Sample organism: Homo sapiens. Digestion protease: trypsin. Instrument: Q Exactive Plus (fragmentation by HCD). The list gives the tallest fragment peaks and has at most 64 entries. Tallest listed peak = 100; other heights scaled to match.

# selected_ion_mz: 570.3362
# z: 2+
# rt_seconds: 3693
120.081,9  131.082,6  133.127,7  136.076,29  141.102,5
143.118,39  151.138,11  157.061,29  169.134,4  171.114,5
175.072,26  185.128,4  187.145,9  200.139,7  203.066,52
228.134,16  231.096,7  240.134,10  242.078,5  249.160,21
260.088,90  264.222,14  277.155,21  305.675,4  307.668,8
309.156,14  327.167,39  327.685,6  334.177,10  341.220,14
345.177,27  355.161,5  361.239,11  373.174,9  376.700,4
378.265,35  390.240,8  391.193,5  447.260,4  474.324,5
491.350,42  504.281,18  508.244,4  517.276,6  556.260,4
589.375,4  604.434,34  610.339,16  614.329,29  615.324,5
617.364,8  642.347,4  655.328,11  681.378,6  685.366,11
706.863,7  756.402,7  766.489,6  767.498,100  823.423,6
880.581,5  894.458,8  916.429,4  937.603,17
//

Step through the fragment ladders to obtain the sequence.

With m/z 570.3362 and charge 2+, the precursor has a neutral mass of 1138.658 Da.

For the y series, read from the C-terminus and start from water plus a proton (19.018):
y1 151.138: +132.120 = K(+4.03)
y2 264.222: +113.084 = L/I
y3 378.265: +114.043 = N
y4 491.350: +113.085 = L/I
y5 604.434: +113.084 = L/I
y6 767.498: +163.064 = Y
y7 880.581: +113.083 = L/I
y8 937.603: +57.022 = G
Step from the last y ion to MH+: 202.06 = a mass that would fit A + M, or C + V, or D + S

The b-ion series, read from the N-terminus, with a start of 1.007 (one proton):
b2 203.066: +202.059 = a mass that would fit A + M, or C + V, or D + S
b3 260.088: +57.022 = G
b4 373.174: +113.086 = L/I

Partial sequence: (202.059 Da)GLYLLNLK(+4). Any L could be I.

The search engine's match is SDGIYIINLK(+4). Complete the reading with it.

Gap 202.059 -> SD (202.059)
Calculated mass 1138.654 Da; observed 1138.658 Da.

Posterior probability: 0.99
Labelled peaks: 151.14 y(1); 264.22 y(2); 378.27 y(3); 491.35 y(4); 604.43 y(5); 767.50 y(6); 880.58 y(7); 937.60 y(8); 203.07 b(2); 260.09 b(3); 373.17 b(4); 133.13 y(1)-H2O; 361.24 y(3)-NH3; 474.32 y(4)-NH3; 242.08 b(3)-H2O; 355.16 b(4)-H2O; 175.07 a(2); 345.18 a(4); 143.12 GI-CO internal; 171.11 GI internal; 200.14 IN-CO internal; 228.13 IN internal; 249.16 IY-CO internal; 277.16 IY internal; 334.18 GIY internal; 341.22 IIN internal; 390.24 IYI internal; 447.26 GIYI internal; 504.28 YIIN internal; 136.08 Y immonium